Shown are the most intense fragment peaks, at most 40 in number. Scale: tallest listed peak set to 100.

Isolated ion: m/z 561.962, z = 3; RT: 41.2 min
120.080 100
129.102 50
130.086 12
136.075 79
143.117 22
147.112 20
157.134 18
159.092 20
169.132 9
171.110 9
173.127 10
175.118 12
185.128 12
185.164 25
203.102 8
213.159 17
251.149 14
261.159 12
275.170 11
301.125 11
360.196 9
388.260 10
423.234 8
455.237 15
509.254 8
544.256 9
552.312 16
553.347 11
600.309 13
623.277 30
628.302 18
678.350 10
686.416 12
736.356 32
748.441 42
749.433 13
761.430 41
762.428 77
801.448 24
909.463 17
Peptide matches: {"HLQEDLFDGQIIQK": 0.99}
Mods: none
Calculated monoisotopic mass: 1682.8628 Da
Share of listed intensity explained: 36%
Cleavages seen: 8 of 13
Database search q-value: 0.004
Protein match: Paralyzed arrest at two-fold protein 6 (pat-6, O16785)
Protein positions: 122-135
Order not shown by the fragments: H1-L2, Q3-D5, G9-I11
Annotation: 120.080 is imm(F), 129.102 is y1-H2O, 130.086 is y1-NH3, 147.112 is y1, 251.149 is b2, 275.170 is y2, 388.260 is y3, 623.277 is b5, 686.416 is y6, 736.356 is b6, 801.448 is y7

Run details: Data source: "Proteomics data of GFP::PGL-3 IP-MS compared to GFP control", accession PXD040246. The sample originates from Caenorhabditis elegans. Experimental condition: material: embryos; treatment: heat stress (26 °C); extract: GFP-Trap immunoprecipitation. Peptides were generated by digestion with trypsin. Instrument: Orbitrap Exploris 480; fragmentation: HCD.